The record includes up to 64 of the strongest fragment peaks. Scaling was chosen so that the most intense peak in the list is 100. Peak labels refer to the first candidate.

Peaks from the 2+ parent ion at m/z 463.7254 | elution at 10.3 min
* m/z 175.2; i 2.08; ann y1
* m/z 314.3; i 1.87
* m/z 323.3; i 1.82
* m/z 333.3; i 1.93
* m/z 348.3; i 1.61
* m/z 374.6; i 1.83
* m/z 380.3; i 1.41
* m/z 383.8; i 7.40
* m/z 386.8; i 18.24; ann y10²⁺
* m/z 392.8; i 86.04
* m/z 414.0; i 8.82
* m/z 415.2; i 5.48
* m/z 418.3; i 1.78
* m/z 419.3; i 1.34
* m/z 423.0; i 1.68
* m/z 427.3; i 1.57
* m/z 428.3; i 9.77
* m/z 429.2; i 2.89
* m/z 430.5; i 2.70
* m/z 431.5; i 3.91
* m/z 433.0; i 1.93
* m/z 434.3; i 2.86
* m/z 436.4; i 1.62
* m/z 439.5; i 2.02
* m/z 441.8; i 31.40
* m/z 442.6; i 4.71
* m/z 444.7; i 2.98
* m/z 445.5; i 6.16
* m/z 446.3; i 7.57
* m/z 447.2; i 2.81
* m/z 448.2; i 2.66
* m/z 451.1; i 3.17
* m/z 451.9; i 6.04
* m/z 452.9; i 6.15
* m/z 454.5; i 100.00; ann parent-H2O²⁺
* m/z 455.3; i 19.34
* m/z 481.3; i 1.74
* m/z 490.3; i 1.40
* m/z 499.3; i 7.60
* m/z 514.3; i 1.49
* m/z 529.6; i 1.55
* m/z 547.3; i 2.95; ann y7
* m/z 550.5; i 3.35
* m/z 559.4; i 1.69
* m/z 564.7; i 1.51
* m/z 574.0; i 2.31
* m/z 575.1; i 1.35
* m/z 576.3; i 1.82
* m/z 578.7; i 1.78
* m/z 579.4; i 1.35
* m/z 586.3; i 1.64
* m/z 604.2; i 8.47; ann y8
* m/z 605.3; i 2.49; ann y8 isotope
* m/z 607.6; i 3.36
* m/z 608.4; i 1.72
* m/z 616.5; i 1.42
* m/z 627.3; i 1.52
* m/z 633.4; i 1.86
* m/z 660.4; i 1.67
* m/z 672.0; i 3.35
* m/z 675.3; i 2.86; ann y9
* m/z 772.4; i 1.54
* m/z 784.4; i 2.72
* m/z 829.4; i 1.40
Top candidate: PGPAGGGGGGSR
Confidence in the match: confident
Chemical formula: C36H59N15O14
Error: -0.4 ppm
Intensity explained: 32%
Bonds covered: 5 of 11
Protein match: Telomerase RNA component interacting RNase (TRIR, Q9BQ61)
Location: 16-27
Order taken from the database: P1-G2, G6-S11

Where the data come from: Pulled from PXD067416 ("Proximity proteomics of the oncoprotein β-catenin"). The origin of the sample is Homo sapiens. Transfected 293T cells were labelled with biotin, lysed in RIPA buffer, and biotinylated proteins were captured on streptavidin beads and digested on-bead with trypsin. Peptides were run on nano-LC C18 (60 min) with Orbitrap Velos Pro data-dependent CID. Experimental condition: strain: HEK293T; material: cells, streptavidin pull-down of biotinylated proteins; treatment: biotin; dose: 50 µM biotin; time: 18 h biotin labelling; medium: DMEM with 10% fetal bovine serum. The protease used was trypsin. Peptides were fragmented with CID and the spectra were recorded on LTQ Orbitrap Velos. Fragment tolerance: 0.5 m/z.